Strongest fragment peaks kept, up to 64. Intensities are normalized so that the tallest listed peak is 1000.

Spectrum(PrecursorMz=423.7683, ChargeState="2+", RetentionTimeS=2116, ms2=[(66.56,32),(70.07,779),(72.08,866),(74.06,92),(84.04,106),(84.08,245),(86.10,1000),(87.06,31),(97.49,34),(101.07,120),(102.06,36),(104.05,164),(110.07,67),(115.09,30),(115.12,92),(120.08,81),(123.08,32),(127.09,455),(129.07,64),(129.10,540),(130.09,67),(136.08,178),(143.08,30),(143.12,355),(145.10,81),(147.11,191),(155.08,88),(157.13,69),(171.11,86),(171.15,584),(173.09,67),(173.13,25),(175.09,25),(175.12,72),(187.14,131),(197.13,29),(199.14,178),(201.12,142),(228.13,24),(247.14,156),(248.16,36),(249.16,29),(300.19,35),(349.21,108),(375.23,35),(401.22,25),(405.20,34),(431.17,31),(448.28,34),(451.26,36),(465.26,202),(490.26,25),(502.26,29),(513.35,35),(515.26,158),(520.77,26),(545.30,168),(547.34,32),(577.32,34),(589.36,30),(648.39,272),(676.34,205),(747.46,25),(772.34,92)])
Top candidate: VVTVVTTK, near certain, 99%
Calculated mass: 845.5222 Da; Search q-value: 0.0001; From protein: Probable ATP-dependent RNA helicase DDX46 (Ddx46, Q569Z5); Location: 264-271; Observed mass: 845.522 Da
Ions assigned:
y1: 147.11
y2: 248.16
y3: 349.21
y4: 448.28
y5: 547.34
y6: 648.39
y7: 747.46
b2: 199.14
b3: 300.19
y1-H2O: 129.10
y1-NH3: 130.09
a2: 171.15
imm V: 72.08
imm T: 74.06
imm K-NH3: 84.08

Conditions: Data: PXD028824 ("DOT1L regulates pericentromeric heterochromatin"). The biological material was derived from Mus musculus. The sample: material: embryonic stem cells. Proteolysis: trypsin. The instrument in this experiment was Q Exactive Plus.